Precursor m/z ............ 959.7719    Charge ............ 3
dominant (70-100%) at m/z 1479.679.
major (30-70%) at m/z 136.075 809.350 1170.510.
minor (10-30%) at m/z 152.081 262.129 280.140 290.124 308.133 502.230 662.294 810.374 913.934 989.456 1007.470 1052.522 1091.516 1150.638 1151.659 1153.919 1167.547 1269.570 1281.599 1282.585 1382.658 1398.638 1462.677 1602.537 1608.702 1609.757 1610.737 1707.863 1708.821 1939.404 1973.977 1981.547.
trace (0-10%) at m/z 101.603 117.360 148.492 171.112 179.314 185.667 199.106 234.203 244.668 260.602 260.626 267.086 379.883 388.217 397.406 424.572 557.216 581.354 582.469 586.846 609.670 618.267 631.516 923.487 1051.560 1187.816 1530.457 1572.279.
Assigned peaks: 136.075 = immonium Y, 152.081 = a1, 171.112 = internal PT-CO, 199.106 = internal PT, 280.140 = a2, 290.124 = b2-H2O, 308.133 = b2, 502.230 = internal PQEF, 662.294 = b5, 809.350 = b6, 923.487 = y7, 989.456 = b8-H2O, 1007.470 = b8, 1052.522 = y8, 1167.547 = y9, 1170.510 = b9, 1269.570 = b10, 1281.599 = y10, 1382.658 = y11, 1398.638 = b11, 1462.677 = y12-NH3, 1479.679 = y12, 1608.702 = y13
Call: (ac)-HQPQEFPTYVEPTNDEIC(cam)EAFRK 99%
Modified residues: acetylation on the N-terminus and carbamidomethylation on C18
Elemental formula: C127H185N33O42S
Share of listed intensity explained: 57%
Backbone bonds with an ion: 12 of 22
Source protein: Vitamin D-binding protein (GC, P02774)
Species: Homo sapiens

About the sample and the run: The sample analysed here came from Homo sapiens. Proteolysis was carried out with trypsin. Fragmentation technique: HCD.